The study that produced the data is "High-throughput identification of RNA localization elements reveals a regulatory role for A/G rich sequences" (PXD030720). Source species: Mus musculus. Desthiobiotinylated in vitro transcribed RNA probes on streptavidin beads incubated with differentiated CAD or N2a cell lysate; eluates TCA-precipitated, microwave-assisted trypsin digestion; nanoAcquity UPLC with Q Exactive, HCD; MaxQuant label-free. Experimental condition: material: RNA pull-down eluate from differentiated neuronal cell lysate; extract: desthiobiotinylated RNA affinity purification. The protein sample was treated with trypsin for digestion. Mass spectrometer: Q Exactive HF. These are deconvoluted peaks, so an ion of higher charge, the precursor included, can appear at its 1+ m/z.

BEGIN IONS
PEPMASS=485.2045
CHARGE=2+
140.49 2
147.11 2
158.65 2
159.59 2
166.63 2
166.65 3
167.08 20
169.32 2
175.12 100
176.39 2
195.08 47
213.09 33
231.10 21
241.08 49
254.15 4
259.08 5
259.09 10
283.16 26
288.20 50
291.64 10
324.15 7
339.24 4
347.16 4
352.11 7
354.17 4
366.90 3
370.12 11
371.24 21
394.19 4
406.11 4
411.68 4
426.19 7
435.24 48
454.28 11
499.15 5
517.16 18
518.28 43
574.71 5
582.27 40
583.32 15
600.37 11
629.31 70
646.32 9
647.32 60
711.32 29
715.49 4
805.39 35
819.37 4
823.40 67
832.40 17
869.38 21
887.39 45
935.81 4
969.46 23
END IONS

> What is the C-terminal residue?
Arginine, written R.

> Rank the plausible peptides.
EEEM(ox)M(ox)IR
P(correct): 99%

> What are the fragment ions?
m/z 175.12: y1
m/z 231.10: a2
m/z 241.08: b2-18
m/z 259.09: b2
m/z 288.20: y2
m/z 291.64: y4^2
m/z 347.16: y5-18^2
m/z 370.12: b3-18
m/z 371.24: y3-64
m/z 411.68: y6-18^2
m/z 435.24: y3
m/z 517.16: b4-18
m/z 518.28: y4-64
m/z 582.27: y4
m/z 647.32: y5-64
m/z 711.32: y5